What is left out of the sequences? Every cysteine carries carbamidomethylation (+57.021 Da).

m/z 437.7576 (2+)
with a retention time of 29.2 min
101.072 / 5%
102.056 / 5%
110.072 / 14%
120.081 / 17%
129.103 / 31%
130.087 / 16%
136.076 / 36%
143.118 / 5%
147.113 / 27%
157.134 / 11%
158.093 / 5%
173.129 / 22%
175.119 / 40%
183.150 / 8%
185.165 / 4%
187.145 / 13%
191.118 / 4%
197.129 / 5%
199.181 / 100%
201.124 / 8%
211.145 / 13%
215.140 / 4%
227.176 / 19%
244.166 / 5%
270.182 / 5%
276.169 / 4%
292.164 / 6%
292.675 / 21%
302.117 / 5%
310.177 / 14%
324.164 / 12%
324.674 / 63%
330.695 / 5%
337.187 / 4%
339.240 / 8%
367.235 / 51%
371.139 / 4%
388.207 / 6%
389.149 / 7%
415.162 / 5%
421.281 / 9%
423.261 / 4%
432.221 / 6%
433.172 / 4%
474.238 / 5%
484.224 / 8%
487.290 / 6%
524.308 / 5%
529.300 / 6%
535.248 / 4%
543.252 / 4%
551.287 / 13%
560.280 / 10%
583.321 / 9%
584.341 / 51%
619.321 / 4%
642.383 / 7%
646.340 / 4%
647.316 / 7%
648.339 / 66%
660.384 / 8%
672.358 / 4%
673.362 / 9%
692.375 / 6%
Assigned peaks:
147.113: y1
551.287: y5
648.339: y6
324.674: y6^2+
227.176: b2
129.103: y1-H2O
130.087: y1-NH3
487.290: y5-CH4SO
584.341: y6-CH4SO
292.675: y6-CH4SO^2+
199.181: a2
302.117: internal-PGM(ox)
389.149: internal-PGM(ox)S
Ranking:
1) LIPGM(ox)SIK | 0.90
Theoretical neutral mass: 873.4994 Da
Precursor mass error: +1.5 ppm
Matched intensity: 47%
Cleavages seen: 3 of 7
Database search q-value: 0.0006
From protein: Guanylate-binding protein 7 (Gbp7, Q91Z40)
Position in protein: 206-213
Species: Mus musculus
Observed mass: 873.501 Da
Order not fixed by the main ion series: G4-I7

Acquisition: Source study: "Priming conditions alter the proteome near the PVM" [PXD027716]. The analysed material came from Mus musculus. Sample details: strain: T. gondii ME49 expressing GFP and luciferase; material: bone marrow-derived dendritic cells; treatment: Toxoplasma gondii infection; time: 2 h post-infection. enzyme=trypsin. Instrument: Q Exactive HF; fragmentation: HCD.